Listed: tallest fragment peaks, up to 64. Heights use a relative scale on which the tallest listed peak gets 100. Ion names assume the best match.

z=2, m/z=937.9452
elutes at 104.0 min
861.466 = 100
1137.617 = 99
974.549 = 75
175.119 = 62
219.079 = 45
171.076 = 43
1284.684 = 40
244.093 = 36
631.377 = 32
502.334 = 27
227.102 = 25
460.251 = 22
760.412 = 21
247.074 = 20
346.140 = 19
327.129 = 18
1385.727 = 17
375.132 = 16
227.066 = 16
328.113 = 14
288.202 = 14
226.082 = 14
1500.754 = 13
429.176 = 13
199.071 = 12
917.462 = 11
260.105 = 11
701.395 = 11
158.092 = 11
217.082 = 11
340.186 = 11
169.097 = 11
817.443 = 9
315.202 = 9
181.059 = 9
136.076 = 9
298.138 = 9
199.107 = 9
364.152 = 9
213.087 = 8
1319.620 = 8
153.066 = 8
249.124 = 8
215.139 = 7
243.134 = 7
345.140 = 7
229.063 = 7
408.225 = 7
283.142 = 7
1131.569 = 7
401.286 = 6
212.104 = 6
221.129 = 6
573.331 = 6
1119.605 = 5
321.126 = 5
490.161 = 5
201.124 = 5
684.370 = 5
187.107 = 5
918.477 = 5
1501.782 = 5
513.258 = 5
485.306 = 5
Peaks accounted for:
* 136.076 = imm(Y)
* 158.092 = y(1)-NH3
* 175.119 = y(1)
* 199.071 = int(DT-H2O)
* 215.139 = int(IT)
* 217.082 = int(DT)
* 219.079 = a(2)
* 221.129 = int(TF-CO)
* 229.063 = b(2)-H2O
* 244.093 = int(QD)
* 247.074 = b(2)
* 249.124 = int(TF)
* 260.105 = int(MQ)
* 288.202 = y(2)
* 327.129 = int(QDT-H2O)
* 345.140 = int(QDT)
* 346.140 = int(DTF-H2O)
* 364.152 = int(DTF)
* 375.132 = b(3)
* 401.286 = y(3)
* 485.306 = y(4)-NH3
* 490.161 = b(4)
* 502.334 = y(4)
* 631.377 = y(5)
* 760.412 = y(6)
* 861.466 = y(7)
* 974.549 = y(8)
* 1119.605 = y(9)-H2O
* 1137.617 = y(9)
* 1284.684 = y(10)
* 1385.727 = y(11)
* 1500.754 = y(12)
Proposed sequence: DMQDTFYITEETLLR
Match confidence: 99%
Alternatives: nothing close
Calculated mass: 1873.8768 Da
Precursor mass error: -0.5 ppm
Share of listed intensity explained: 70%
Bond coverage: 13 of 14
Source protein: Phenylalanine--tRNA ligase alpha subunit (pheS, A0A0B6ANQ7)
Organism: Priestia megaterium
Stretches of unproven order: D1-M2
Likely interfering peptide: AVENVNEIIAPELVGMDVTDQIGIDR (3+), giving y(4) 460.251, y(5) 573.331, y(6) 701.395, y(8) 917.462, y(12) 1319.620

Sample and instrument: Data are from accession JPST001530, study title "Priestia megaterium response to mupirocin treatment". Species: Priestia megaterium NBRC 15308 = ATCC 14581. Protease used: trypsin. Spectra from Q Exactive.